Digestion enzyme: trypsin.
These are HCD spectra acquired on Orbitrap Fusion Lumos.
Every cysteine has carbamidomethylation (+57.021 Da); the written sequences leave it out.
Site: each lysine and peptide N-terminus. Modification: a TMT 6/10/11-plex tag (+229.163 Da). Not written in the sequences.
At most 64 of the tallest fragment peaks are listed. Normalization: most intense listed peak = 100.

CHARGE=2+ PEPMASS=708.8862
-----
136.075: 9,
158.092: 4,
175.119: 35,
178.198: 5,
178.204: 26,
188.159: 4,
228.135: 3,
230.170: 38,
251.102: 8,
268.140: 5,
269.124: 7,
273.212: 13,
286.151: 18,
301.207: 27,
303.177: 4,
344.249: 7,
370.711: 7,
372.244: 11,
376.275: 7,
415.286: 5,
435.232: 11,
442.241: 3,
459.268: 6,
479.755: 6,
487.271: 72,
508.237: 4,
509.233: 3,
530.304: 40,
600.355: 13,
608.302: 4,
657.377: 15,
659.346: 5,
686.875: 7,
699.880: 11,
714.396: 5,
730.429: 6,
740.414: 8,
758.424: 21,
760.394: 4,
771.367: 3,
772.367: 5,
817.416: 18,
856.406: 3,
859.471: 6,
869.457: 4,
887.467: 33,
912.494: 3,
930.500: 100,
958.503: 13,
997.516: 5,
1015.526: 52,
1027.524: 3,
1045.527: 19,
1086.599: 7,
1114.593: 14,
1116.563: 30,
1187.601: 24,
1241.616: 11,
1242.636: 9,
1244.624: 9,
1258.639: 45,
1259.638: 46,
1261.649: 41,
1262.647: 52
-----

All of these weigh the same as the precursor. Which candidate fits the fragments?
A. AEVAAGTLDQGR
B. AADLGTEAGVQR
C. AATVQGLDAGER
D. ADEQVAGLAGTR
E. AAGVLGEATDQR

Candidate B: AADLGTEAGVQR.

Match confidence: confident
Peak assignments: y9+ at 930.50, b3+ at 487.27, b9+ at 1015.53, y5+ at 530.30, intact tag at 230.17, y1+ at 175.12, b7+ at 887.47, y11+ at 1116.56, b1+ at 301.21, b6+ at 758.42, y10+ at 1045.53, y8+ at 817.42, y2-NH3+ at 286.15, b5+ at 657.38, b10+ at 1114.59, a1+ at 273.21, b8+ at 958.50, b4+ at 600.36, b2+ at 372.24, precursor-H2O++ at 699.88, b6-H2O+ at 740.41, a10+ at 1086.60, a2+ at 344.25, a6+ at 730.43, a7+ at 859.47, y4+ at 459.27, b9-H2O+ at 997.52, y6+ at 659.35, y1-NH3+ at 158.09, y2+ at 303.18, y7+ at 760.39, b7-H2O+ at 869.46, y9-H2O+ at 912.49, VQ internal at 228.14, y10-H2O+ at 1027.52, y4-NH3+ at 442.24